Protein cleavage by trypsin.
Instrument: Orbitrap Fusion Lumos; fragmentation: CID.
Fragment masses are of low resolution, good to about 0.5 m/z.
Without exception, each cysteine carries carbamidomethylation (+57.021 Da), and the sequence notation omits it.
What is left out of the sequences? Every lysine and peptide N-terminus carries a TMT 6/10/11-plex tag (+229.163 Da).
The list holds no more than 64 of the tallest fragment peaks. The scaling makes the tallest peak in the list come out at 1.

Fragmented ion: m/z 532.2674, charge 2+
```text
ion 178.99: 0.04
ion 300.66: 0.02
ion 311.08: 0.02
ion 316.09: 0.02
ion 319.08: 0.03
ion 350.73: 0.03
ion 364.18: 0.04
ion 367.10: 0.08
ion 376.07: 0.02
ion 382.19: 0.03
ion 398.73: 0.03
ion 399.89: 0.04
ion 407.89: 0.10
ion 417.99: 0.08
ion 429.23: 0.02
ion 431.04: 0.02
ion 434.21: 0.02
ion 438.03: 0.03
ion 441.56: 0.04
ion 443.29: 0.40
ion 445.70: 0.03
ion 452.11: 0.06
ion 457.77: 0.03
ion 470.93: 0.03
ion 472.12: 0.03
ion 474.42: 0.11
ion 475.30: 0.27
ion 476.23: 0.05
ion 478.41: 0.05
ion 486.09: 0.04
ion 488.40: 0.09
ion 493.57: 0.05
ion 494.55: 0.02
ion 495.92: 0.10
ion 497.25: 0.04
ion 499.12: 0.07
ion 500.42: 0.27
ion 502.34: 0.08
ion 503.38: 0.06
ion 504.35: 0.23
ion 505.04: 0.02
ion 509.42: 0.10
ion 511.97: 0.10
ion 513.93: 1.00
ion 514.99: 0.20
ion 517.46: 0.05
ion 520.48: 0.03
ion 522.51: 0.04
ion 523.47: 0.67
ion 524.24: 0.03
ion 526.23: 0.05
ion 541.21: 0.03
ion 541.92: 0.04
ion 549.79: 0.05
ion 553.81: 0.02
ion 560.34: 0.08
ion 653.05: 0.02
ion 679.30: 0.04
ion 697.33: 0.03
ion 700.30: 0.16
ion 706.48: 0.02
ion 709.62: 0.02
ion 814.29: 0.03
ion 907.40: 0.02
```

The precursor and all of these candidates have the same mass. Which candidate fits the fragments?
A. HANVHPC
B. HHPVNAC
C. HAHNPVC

B = HHPVNAC. Matching b and y ions: 6 for A, 11 for B and 5 for C.

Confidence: 0.90
Fragment matches: 178.99: y1, 364.18: y3, 560.34: y5, 697.33: y6, 367.10: b1, 504.35: b2, 700.30: b4, 814.29: b5, 407.89: b5(2+), 443.29: b6(2+), 523.47: parent-H2O(2+)